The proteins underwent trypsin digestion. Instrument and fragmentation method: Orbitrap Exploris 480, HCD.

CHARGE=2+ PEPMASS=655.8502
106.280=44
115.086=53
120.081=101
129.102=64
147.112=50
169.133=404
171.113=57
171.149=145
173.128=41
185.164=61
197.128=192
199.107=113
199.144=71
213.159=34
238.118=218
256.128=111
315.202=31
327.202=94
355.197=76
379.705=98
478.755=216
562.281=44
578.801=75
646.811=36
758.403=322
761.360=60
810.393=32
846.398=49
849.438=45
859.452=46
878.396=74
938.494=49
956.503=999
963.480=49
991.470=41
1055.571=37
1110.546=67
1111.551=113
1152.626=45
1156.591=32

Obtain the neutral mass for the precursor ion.
By the relation M = (m/z − 1.00728) × 2, M is 1309.686 Da.

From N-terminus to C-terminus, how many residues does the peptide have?
A total of 13 residues.

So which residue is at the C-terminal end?
It is lysine (K).

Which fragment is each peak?
129.102 y1-H2O
147.112 y1
169.133 PV-CO internal
171.113 TP-CO internal
197.128 PV internal
199.107 TP internal
238.118 b3-H2O
256.128 b3
327.202 a4
355.197 b4
379.705 y7^2+
478.755 y9^2+
562.281 y5
758.403 y7
859.452 y8
938.494 y9-H2O
956.503 y9
1055.571 y10
1152.626 y11

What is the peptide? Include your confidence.
GTPVPTPVSEQAK
Estimated confidence: confident
Runners-up: none found

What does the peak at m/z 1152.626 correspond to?
You are looking at y11 at m/z 1152.626, which corresponds to the last 11 residues (PVPTPVSEQAK), charge 1+.

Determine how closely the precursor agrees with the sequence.
The theoretical value, m/z 655.8512, yields a relative error of -1.5 ppm.